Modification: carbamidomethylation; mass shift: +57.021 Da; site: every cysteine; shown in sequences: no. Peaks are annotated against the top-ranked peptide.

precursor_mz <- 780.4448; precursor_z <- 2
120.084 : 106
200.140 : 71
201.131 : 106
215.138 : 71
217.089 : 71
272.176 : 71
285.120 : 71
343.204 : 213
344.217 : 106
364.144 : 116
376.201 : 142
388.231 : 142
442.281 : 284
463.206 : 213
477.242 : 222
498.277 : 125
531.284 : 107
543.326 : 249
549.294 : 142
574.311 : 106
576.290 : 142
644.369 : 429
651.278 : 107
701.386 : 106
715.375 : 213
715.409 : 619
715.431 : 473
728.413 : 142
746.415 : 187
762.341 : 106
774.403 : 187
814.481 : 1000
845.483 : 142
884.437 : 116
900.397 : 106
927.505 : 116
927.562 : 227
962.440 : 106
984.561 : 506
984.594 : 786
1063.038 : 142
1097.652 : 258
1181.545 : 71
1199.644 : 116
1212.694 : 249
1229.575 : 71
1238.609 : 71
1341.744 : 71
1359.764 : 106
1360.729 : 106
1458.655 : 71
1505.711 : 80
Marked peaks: y3 at 343.204 | y4 at 442.281 | y5 at 543.326 | y6 at 644.369 | y7 at 715.409 | y8 at 814.481 | y9 at 927.562 | y10 at 984.594 | y11 at 1097.652 | y12 at 1212.694 | y13 at 1359.764 | b7 at 746.415 | b8 at 845.483 | y13-H2O at 1341.744 | b12-H2O at 1199.644
Peptide candidates:
1. VTFDLGLVATTVPAR (very strong)
Modified residues: none | Elemental formula: C71H118N18O21 | Precursor mass error: +2.0 ppm | Share of listed intensity explained: 50% | Backbone bonds with an ion: 11 of 14 | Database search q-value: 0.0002 | Order not fixed by the main ion series: V1-T2, P13-R15

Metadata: organism=Fasciola hepatica. The study characterises the protein cargo of extracellular vesicles released in vitro by adult Fasciola hepatica and isolated by a gravity flow dialysis method, comparing it with vesicles from differential centrifugation, and tests their immunomodulatory effects on murine dendritic cells. The deposited data are a shotgun proteomics identification of the gravity-flow vesicles. Extracellular vesicles from 5 h adult worm excretory-secretory culture, concentrated by gravity flow dialysis (1000 kDa) and 0.2 µm filtered; in-solution trypsin digestion, C18 stage tip, nanoLC-ESI-MS/MS on Orbitrap Fusion, Mascot/Scaffold search. Sample conditions: material: extracellular vesicles from excretory-secretory products; time: adult stage, 5 h culture; extract: gravity flow dialysis isolation. The protease used was trypsin.